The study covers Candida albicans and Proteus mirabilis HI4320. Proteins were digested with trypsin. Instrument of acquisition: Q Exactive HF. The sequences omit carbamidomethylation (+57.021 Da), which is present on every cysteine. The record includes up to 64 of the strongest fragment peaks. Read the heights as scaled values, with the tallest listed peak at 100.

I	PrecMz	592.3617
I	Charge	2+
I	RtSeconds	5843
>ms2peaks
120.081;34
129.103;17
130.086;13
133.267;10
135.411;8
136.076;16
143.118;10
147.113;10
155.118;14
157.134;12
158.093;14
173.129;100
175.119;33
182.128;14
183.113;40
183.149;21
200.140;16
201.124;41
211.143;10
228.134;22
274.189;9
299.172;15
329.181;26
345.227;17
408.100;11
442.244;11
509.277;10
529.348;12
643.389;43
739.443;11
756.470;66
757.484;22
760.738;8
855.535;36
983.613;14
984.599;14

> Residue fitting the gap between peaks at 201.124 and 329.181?
With a residue mass of 128.059, glutamine (Q) matches the gap of 128.057.

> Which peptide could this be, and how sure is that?
SLQVLNAIAVR [99%]

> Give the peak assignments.
y1 175.119; y2 274.189; y3 345.227; y5 529.348; y6 643.389; y7 756.470; y8 855.535; y9 983.613; b2 201.124; b3 329.181; y1-NH3 158.093; y7-NH3 739.443; b2-H2O 183.113; a2 173.129; internal QV-CO 200.140; internal QV 228.134; internal LNA 299.172

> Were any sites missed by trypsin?
Missed cleavages: none.

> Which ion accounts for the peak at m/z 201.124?
The peak at m/z 201.124 is assigned to b2, which represents the first 2 residues (SL), charge 1+.

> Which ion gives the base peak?
At m/z 173.129 the ion is a2, which denotes the first 2 residues (SL), charge 1+, minus CO.